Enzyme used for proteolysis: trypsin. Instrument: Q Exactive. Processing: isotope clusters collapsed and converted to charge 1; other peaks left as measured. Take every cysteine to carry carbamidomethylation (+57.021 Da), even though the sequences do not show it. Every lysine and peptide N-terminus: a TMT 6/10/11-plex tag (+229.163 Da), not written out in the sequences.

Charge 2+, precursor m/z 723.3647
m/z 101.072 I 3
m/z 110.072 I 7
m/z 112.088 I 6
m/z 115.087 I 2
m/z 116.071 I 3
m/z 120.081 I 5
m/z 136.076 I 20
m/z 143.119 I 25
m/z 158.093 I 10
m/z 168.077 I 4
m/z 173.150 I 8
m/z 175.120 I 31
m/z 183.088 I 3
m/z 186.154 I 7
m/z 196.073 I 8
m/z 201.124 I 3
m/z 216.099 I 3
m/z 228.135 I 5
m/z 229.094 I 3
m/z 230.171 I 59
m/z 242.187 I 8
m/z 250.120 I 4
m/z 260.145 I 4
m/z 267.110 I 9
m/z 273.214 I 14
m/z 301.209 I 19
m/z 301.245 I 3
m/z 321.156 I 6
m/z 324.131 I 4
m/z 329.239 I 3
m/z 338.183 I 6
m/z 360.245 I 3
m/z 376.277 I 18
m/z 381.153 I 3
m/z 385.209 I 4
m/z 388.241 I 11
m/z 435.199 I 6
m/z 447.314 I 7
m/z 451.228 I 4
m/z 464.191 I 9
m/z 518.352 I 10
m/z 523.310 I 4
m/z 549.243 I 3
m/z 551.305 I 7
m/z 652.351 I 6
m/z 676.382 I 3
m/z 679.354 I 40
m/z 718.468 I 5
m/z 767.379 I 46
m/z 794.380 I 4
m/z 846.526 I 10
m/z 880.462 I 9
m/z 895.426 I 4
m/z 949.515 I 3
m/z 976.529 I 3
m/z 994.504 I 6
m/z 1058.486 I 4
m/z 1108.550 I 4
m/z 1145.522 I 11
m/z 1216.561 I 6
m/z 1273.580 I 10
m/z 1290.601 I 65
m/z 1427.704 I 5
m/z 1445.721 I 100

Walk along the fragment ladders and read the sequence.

The precursor m/z of 723.3647 at charge 2+ translates to a neutral mass of 1444.715 Da.

Take water plus a proton (19.018) as the start and read the y series from the C-terminus:
y1 175.120: +156.102 = R
y2 338.183: +163.063 = Y
y? 679.354: +341.171 = residues not identified by this step
y? 794.380: +115.026 = D
y? 895.426: +101.046 = T
y? 1058.486: +163.060 = Y
y? 1145.522: +87.036 = S
From the last y ion up to MH+: 300.20 = A with the terminal +229.16

Reading the b ions from the N-terminus, with a proton (1.007) as the start:
b1 301.209: +300.202 = A with the terminal +229.16
b2 388.241: +87.032 = S
b3 551.305: +163.064 = Y
b4 652.351: +101.046 = T
b5 767.379: +115.028 = D
b6 880.462: +113.083 = L/I
b7 994.504: +114.042 = N
b8 1108.550: +114.046 = N
Difference between MH+ less water and the last b ion: 319.16 = perhaps R + Y (order unknown)

The matching peptide is ASYTDLNNYR; 1444.715 Da is its calculated mass. The mass differences alone cannot distinguish L from I.

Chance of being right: 99%
Interpreted peaks: imm R-NH3 = 112.088 | imm Y = 136.076 | y1-NH3 = 158.093 | y1 = 175.120 | tag ion = 230.171 | a1 = 273.214 | b1 = 301.209 | y2-NH3 = 321.156 | y2 = 338.183 | a2 = 360.245 | b2 = 388.241 | y3-NH3 = 435.199 | a3 = 523.310 | y4-NH3 = 549.243 | b3 = 551.305 | b4 = 652.351 | y5 = 679.354 | b5 = 767.379 | y6 = 794.380 | b6 = 880.462 | y7 = 895.426 | b7 = 994.504 | y8 = 1058.486 | b8 = 1108.550 | y9 = 1145.522 | parent = 1445.721